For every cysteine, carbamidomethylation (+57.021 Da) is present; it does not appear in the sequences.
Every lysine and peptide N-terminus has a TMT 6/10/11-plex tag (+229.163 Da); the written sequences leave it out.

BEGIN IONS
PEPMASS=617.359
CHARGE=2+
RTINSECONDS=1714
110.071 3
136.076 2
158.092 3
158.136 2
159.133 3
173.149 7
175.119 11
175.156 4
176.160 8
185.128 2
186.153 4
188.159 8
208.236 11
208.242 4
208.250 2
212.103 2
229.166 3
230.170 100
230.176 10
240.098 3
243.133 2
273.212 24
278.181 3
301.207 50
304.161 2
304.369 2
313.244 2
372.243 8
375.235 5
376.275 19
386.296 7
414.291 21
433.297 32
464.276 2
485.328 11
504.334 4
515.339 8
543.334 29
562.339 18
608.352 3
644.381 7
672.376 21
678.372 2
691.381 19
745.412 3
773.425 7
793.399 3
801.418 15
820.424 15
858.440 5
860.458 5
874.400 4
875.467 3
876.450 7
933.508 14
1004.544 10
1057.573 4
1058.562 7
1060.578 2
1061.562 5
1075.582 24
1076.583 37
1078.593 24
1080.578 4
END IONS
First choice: ALEEEGK [99%]
Calculated monoisotopic mass: 1232.7018 Da; Backbone bonds with an ion: 6 of 6; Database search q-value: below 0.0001; Protein: Cingulin (CGN, Q9P2M7); Location: 822-828; Order not fixed by the main ion series: none
Fragment assignments:
  230.170 intact tag
  243.133 LE internal
  273.212 a1
  301.207 b1
  376.275 y1
  386.296 a2
  414.291 b2
  433.297 y2
  515.339 a3
  543.334 b3
  562.339 y3
  608.352 parent-H2O++
  644.381 a4
  672.376 b4
  691.381 y4
  773.425 a5
  801.418 b5
  820.424 y5
  858.440 b6
  933.508 y6

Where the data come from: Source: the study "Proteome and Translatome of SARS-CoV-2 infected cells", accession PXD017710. Sample organism: Homo sapiens. Conditions of this sample: run type: fraction series; material: cells; fraction: 2. Digested with trypsin. Data were collected with HCD fragmentation on Q Exactive HF.